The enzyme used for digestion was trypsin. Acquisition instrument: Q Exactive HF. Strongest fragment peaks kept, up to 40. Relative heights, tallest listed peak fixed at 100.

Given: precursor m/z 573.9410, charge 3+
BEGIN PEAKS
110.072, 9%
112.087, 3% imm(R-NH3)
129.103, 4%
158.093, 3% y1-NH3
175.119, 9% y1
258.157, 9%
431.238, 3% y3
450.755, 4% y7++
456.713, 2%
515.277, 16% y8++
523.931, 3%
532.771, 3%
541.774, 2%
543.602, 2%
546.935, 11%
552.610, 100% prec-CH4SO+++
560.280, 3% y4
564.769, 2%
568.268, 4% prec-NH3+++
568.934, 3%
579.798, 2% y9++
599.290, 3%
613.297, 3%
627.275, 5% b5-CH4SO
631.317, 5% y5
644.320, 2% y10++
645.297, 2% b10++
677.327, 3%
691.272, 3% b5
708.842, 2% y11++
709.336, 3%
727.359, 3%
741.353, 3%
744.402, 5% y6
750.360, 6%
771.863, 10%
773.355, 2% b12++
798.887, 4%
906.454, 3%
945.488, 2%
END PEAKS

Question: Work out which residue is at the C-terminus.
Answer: The residue is arginine (R).

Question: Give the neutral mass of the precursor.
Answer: A neutral mass of 1718.801 Da follows from (m/z − 1.00728) × 3.

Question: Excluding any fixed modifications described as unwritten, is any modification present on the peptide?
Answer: Yes, the peptide bears oxidation on M2.

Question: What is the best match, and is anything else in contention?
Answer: {"RM[Oxidation]EEEERLAEQQR": "almost certain"}